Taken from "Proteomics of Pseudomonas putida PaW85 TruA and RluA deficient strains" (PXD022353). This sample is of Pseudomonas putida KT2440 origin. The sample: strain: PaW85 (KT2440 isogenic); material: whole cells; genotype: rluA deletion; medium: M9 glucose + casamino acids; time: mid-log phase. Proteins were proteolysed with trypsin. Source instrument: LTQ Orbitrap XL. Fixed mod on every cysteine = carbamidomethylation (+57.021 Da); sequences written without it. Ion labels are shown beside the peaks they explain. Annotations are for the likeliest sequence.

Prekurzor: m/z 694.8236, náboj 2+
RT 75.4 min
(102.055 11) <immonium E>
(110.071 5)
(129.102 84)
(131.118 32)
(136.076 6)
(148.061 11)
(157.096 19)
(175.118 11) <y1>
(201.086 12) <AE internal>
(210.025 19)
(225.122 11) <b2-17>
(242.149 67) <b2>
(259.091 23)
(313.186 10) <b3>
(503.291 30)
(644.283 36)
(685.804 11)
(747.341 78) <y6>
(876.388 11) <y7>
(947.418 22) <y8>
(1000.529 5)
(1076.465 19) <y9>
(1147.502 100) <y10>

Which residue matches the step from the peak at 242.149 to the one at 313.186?
That is a gap of 71.037, so it matches alanine (A) (residue mass 71.037).

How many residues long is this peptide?
The peptide has 12 residues.

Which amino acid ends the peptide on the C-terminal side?
Arginine (R).

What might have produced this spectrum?
LQAEAEPDSLCR [99%]